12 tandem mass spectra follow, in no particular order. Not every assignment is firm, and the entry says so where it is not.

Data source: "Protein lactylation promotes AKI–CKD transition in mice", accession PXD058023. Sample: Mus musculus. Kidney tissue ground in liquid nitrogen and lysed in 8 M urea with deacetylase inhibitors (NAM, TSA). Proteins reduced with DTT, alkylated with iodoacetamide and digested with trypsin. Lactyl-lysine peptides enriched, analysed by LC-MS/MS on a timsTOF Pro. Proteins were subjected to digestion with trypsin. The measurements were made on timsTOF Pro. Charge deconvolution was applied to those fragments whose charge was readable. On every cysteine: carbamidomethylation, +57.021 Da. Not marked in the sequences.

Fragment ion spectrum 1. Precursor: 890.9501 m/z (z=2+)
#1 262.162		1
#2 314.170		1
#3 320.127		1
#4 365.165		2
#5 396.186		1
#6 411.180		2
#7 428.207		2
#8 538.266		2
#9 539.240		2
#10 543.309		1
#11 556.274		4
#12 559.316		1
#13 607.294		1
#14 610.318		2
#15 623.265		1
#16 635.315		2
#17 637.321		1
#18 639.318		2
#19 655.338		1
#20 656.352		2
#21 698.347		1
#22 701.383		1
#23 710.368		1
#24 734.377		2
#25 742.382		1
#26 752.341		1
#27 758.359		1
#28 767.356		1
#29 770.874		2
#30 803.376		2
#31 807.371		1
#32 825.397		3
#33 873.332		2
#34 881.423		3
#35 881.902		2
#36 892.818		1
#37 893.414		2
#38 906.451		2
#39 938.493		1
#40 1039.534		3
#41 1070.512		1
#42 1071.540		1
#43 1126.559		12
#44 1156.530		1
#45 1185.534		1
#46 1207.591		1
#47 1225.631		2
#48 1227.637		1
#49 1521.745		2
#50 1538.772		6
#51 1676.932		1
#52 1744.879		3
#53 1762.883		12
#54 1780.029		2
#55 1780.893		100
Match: ELANQVSK[hydroxyisobutyryl]DFSDITK (confidence 90%)
PTMs: hydroxyisobutyrylation on K8
Precursor error: -1.9 ppm
Share of listed intensity explained: 71%
Fragment annotation: p+ at 1780.893; y9+ at 1126.559; y13+ at 1538.772; b5+ at 556.274; y8+ at 1039.534; y7+ at 825.397; y12++ at 734.377; y10+ at 1225.631; b5-H2O+ at 538.266; b4-NH3+ at 411.180; b5-NH3+ at 539.240; b4+ at 428.207; y13-NH3+ at 1521.745; b6+ at 655.338; b13-H2O++ at 758.359; b7+ at 742.382; b8-H2O+ at 938.493; b9+ at 1071.540; b6-H2O+ at 637.321; b3+ at 314.170; y6+ at 710.368

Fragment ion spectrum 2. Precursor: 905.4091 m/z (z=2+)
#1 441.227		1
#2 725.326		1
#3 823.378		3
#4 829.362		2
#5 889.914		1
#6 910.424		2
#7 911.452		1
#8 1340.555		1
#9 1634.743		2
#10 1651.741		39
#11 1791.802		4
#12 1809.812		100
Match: SAPK[hydroxyisobutyryl]EDDASASTSQSSR (confidence 40%); else other (confidence 60%)
Fragment annotation: p+ at 1809.812; y15+ at 1651.741; y9+ at 910.424; b7+ at 829.362; y13+ at 1340.555

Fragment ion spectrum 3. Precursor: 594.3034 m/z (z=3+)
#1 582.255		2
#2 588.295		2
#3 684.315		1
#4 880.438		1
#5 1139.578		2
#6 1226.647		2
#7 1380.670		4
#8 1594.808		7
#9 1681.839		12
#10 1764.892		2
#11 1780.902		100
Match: VSK[hydroxyisobutyryl]NEEKPVQMMFK (confidence 35%); else other (confidence 65%)
Fragment annotation: p+ at 1780.902; y13+ at 1681.839; y12+ at 1594.808; y11+ at 1380.670; p-H2O+++ at 588.295; y5+ at 684.315; y7+ at 880.438

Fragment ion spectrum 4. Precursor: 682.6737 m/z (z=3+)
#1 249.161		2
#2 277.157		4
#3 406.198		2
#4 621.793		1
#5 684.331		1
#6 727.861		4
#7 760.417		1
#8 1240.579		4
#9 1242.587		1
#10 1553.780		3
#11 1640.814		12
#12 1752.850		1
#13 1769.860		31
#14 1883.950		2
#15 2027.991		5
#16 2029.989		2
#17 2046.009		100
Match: YLESVK[hydroxyisobutyryl]PFANEDEYKK (confidence 35%); else YLESVKPFANEDEYK[hydroxyisobutyryl]K (confidence 5%); else other (confidence 60%)
Too few site-determining ions to place the modification firmly.
Fragment annotation (best match): p+ at 2046.009; y14+ at 1769.860; y13+ at 1640.814; b2+ at 277.157; y11++ at 727.861; y10+ at 1240.579; y12+ at 1553.780; a2+ at 249.161; b3+ at 406.198; y14-NH3+ at 1752.850

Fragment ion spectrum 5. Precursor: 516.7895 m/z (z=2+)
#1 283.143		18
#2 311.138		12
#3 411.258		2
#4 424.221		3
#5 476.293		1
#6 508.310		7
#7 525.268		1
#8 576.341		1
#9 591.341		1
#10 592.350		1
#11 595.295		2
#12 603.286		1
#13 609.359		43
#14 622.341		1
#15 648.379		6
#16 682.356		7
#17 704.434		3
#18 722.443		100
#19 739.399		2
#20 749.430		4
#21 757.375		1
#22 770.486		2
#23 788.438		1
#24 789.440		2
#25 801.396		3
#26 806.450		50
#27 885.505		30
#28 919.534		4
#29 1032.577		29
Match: FYITK[hydroxyisobutyryl]FK (confidence 90%)
PTMs: hydroxyisobutyrylation on K5
Precursor error: -4.6 ppm
Share of listed intensity explained: 74%
Fragment annotation: y5+ at 722.443; y4+ at 609.359; y6+ at 885.505; p+ at 1032.577; a2+ at 283.143; b2+ at 311.138; y3+ at 508.310; y5-H2O+ at 704.434; b3+ at 424.221; b5+ at 739.399; internal ITK[hydroxyisobutyryl]F at 576.341; y4-H2O+ at 591.341; b4+ at 525.268

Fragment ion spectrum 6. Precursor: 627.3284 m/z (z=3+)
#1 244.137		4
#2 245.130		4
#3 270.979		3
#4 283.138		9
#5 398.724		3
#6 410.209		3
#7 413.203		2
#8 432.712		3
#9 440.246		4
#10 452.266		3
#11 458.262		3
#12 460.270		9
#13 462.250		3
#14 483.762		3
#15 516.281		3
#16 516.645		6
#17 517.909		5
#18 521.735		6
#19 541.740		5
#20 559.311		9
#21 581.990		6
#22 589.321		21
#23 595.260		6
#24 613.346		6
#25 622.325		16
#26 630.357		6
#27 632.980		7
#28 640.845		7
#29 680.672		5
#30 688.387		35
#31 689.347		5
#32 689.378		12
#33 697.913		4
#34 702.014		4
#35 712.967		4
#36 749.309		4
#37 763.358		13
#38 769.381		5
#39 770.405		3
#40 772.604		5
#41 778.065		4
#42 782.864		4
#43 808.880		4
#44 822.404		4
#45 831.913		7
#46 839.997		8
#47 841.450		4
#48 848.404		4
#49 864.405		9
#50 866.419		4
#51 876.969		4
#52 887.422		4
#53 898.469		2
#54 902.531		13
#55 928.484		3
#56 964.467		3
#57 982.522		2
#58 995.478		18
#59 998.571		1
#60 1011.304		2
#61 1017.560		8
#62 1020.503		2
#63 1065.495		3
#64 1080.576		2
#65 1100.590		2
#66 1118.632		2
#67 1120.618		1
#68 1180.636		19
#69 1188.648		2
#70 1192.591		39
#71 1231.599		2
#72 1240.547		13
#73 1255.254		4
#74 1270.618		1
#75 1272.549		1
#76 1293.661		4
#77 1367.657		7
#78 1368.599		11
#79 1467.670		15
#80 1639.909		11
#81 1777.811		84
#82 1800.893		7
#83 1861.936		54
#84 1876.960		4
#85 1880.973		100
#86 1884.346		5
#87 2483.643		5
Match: KDVDAAYTNK[hydroxyisobutyryl]VELEAK (confidence 90%)
PTMs: hydroxyisobutyrylation on K10
Precursor error: +3.1 ppm
Share of listed intensity explained: 22%
Fragment annotation: b10+ at 1192.591; y6+ at 688.387; y5+ at 589.321; y7+ at 902.531; b7+ at 763.358; y4+ at 460.270; y9++ at 559.311; b8+ at 864.405; b14++ at 831.913; y10++ at 640.845; y13++ at 769.381; b8++ at 432.712; y9-NH3+ at 1100.590; y8-H2O+ at 998.571

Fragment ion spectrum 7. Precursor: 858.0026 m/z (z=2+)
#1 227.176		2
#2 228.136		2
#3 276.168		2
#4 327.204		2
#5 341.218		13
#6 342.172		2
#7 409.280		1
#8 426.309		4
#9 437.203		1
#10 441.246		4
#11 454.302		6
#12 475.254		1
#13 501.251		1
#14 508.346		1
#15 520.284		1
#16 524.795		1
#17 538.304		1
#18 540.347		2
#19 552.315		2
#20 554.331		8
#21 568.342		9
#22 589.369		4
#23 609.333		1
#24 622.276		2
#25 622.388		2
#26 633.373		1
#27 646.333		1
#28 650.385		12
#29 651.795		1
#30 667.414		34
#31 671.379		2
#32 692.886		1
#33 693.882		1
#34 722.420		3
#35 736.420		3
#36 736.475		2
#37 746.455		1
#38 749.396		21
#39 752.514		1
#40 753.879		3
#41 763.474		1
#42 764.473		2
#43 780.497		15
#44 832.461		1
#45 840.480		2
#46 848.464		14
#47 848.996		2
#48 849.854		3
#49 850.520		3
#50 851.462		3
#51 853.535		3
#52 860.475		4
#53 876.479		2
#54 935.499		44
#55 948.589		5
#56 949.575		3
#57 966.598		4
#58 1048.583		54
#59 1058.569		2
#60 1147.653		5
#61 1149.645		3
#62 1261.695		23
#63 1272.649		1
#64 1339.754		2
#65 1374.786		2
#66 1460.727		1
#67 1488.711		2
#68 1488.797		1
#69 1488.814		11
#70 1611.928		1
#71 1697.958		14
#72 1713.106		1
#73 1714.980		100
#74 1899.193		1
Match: LININVLSVCK[hydroxyisobutyryl]VTR (confidence 90%)
PTMs: hydroxyisobutyrylation on K11
Precursor error: +5.5 ppm
Share of listed intensity explained: 80%
Fragment annotation: p+ at 1714.980; y8+ at 1048.583; y7+ at 935.499; b6+ at 667.414; y10+ at 1261.695; y5+ at 749.396; b7+ at 780.497; y6+ at 848.464; b3+ at 341.218; b6-NH3+ at 650.385; y12+ at 1488.814; b5+ at 568.342; b4+ at 454.302; b9-H2O+ at 948.589; y9+ at 1147.653; internal NINV at 441.246; y4+ at 589.369; a4+ at 426.309; b9+ at 966.598; b9-NH3+ at 949.575; internal INV at 327.204; y11+ at 1374.786; internal IN at 228.136; b2+ at 227.176; y2+ at 276.168; p-H2O++ at 848.996; a5+ at 540.347; y8++ at 524.795; b7-NH3+ at 763.474

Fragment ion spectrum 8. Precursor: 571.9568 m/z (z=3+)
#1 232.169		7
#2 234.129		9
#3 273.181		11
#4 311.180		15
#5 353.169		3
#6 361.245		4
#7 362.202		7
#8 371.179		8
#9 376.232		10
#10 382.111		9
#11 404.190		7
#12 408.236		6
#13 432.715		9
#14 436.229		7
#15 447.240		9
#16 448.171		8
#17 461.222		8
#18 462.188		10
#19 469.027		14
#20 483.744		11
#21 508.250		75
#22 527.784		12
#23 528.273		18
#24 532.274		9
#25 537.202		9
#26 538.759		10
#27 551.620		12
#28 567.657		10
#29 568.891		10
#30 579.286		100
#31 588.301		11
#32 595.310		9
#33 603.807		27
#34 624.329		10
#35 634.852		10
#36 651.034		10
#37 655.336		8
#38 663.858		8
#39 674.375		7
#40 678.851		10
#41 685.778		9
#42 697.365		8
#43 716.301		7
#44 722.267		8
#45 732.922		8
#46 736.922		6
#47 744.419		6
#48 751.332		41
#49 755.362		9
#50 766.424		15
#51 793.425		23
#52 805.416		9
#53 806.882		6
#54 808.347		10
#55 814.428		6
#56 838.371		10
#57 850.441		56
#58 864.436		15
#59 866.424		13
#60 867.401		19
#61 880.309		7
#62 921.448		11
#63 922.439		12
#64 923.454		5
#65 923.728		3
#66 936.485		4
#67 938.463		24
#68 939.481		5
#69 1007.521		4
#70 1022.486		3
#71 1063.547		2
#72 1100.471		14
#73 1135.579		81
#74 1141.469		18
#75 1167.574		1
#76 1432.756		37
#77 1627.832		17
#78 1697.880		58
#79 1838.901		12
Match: AQHVAEDLGK[hydroxyisobutyryl]AFGER (confidence 40%); else other (confidence 60%)
Fragment annotation: y5+ at 579.286; b10+ at 1135.579; y4+ at 508.250; y7+ at 850.441; b7+ at 751.332; b11++ at 603.807; y6+ at 793.425; b8+ at 864.436; b9+ at 921.448; b8++ at 432.715; b9++ at 461.222; b4+ at 436.229; a4+ at 408.236

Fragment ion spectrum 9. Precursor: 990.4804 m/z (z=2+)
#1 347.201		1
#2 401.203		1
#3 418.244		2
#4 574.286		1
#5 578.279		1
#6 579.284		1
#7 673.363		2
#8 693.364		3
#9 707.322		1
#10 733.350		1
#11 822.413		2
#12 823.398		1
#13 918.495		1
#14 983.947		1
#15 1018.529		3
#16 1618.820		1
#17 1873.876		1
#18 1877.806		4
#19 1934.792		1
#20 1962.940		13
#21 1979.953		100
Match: QENFK[hydroxyisobutyryl]TCAELVQEAAR (confidence 35%); else other (confidence 65%)
Fragment annotation: p+ at 1979.953; y6+ at 673.363; b5+ at 733.350; y5+ at 574.286

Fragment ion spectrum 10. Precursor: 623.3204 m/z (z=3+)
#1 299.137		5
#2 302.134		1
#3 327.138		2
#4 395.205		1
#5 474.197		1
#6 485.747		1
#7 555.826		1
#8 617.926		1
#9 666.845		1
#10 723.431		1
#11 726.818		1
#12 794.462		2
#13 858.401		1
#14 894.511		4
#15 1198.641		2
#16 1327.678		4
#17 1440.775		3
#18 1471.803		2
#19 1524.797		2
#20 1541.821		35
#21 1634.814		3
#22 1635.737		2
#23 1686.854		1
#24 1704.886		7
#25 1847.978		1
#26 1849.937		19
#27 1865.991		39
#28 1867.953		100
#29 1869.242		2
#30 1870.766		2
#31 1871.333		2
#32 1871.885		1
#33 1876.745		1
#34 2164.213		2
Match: YYTLEEIQK[hydroxyisobutyryl]HKDSK (confidence 20%); else YYTLEEIQKHK[hydroxyisobutyryl]DSK (confidence 20%); else other (confidence 60%)
Too few site-determining ions to place the modification firmly.
Fragment annotation (best match): p+ at 1867.953; y12+ at 1541.821; y13+ at 1704.886; a2+ at 299.137; y10+ at 1327.678; y11+ at 1440.775; b12+ at 1634.814; y12-NH3+ at 1524.797; y9+ at 1198.641; b2+ at 327.138

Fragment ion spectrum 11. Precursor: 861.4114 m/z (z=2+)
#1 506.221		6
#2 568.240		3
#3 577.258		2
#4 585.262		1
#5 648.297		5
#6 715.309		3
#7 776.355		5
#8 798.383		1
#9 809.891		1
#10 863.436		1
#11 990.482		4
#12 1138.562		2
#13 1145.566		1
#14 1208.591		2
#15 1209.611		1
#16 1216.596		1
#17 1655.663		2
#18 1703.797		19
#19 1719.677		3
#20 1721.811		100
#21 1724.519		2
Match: QEQQAFK[hydroxyisobutyryl]QAADSER (confidence 90%)
PTMs: hydroxyisobutyrylation on K7
Precursor error: +3.8 ppm
Share of listed intensity explained: 81%
Fragment annotation: p+ at 1721.811; y4+ at 506.221; y7+ at 776.355; y6+ at 648.297; y8+ at 990.482; b5-NH3+ at 568.240; b6-NH3+ at 715.309; y5+ at 577.258; y10+ at 1208.591; b9+ at 1145.566; b10+ at 1216.596; b5+ at 585.262

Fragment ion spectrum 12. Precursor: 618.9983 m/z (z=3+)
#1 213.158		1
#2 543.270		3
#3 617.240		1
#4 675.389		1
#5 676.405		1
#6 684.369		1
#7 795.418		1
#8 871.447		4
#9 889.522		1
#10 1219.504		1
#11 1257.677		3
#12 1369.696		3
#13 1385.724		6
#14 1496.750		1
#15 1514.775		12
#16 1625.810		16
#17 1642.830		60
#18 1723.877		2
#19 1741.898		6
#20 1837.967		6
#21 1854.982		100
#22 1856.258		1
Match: LVQEQGSHSK[hydroxyisobutyryl]FQKPR (confidence 80%); else LVQEQGSHSKFQK[hydroxyisobutyryl]PR (confidence 5%)
Too few site-determining ions to place the modification firmly.
Fragment annotation (best match): p+ at 1854.982; y13+ at 1642.830; y13-NH3+ at 1625.810; y12+ at 1514.775; y14+ at 1741.898; y11+ at 1385.724; y14++ at 871.447; y10+ at 1257.677; y14-H2O+ at 1723.877; y6+ at 889.522; y12-H2O+ at 1496.750; y5+ at 675.389; y11-H2O++ at 684.369; b2+ at 213.158